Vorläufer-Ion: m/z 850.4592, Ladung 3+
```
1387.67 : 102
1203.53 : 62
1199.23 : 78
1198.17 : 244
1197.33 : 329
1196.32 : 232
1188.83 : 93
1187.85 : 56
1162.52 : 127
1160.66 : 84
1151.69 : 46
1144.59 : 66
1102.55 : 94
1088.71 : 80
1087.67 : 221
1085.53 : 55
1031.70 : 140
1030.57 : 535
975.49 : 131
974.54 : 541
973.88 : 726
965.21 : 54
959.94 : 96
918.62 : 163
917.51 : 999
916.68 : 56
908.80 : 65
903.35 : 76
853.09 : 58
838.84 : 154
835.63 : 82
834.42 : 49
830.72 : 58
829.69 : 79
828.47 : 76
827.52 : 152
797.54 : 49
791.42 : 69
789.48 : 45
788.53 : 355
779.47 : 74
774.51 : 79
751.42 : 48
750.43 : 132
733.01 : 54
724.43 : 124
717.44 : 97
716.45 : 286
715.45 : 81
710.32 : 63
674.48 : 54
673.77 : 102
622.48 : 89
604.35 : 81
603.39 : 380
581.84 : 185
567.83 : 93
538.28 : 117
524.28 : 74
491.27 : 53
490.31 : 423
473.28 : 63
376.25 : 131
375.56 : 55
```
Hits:
- (+229.16)-EMK(+229.16)ETNGLLTEELEGLQ(+0.98)R: 60%
Neutral mass: 2548.356 Da
Explained peaks: 603.39 y5, 716.45 y6, 974.54 y8, 538.28 y9²⁺, 1030.57 y16²⁺, 490.31 b2, 788.53 b10²⁺, 853.09 b11²⁺, 917.51 b12²⁺, 973.88 b13²⁺, 827.52 y7-H2O, 829.69 b3-H2O, 965.21 b13-H2O²⁺, 491.27 b2 isotope, 604.35 y5 isotope, 717.44 y6 isotope, 975.49 y8 isotope

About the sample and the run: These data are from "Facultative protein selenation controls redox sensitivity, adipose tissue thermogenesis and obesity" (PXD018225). Organism: Mus musculus. Enzyme used for proteolysis: trypsin. The fragmentation method was CID, and the measurements were made on LTQ Orbitrap Velos. Expect fragment mass errors of up to 0.5 m/z.